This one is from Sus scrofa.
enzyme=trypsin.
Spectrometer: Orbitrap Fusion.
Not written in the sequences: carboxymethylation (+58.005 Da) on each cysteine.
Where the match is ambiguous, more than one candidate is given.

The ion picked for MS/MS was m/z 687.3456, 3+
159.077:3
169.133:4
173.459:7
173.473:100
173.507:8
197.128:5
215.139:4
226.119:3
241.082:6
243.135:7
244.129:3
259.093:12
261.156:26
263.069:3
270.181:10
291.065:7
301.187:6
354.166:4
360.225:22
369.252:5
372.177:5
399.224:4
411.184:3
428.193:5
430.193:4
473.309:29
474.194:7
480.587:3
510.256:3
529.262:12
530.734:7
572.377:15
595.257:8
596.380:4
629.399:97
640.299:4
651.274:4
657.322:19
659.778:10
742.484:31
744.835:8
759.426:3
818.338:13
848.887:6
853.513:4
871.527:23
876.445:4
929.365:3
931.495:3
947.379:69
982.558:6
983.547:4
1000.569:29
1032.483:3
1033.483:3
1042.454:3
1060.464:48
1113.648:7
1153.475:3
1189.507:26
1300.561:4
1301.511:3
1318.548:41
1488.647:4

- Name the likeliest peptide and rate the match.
  KGDEVQCEIEELGVIVNK 0.99

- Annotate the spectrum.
  y6 629.399
b8 947.379
b9 1060.464
b11 1318.548
y7 742.484
y4 473.309
y9 1000.569
b10 1189.507
y2 261.156
y8 871.527
y3 360.225
b6 657.322
y5 572.377
b7 818.338
int(EE) 259.093
b5 529.262
int(LGV) 270.181
b11 2+ 659.778
b10 2+ 595.257
b13 2+ 744.835
int(EI) 243.135
b8 2+ 474.194
int(CE) 291.065
y10 1113.648
b9 2+ 530.734
int(EE-H2O) 241.082
y9-H2O 982.558
int(GVIV) 369.252
int(EIE) 372.177
int(ELGV) 399.224
y8-H2O 853.513
b13 1488.647
int(EIE-H2O) 354.166
int(EI-CO) 215.139
b6-NH3 640.299
b4 430.193
y9-NH3 983.547
b9-H2O 1042.454
b11-NH3 1301.511
int(CE-CO) 263.069
y2-NH3 244.129
b8-H2O 929.365

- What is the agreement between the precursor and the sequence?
  Theoretical m/z = 687.3454, thus error = +0.3 ppm.

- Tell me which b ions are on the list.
  b4, b5, b6, b7, b8, b9, b10, b11 and b13.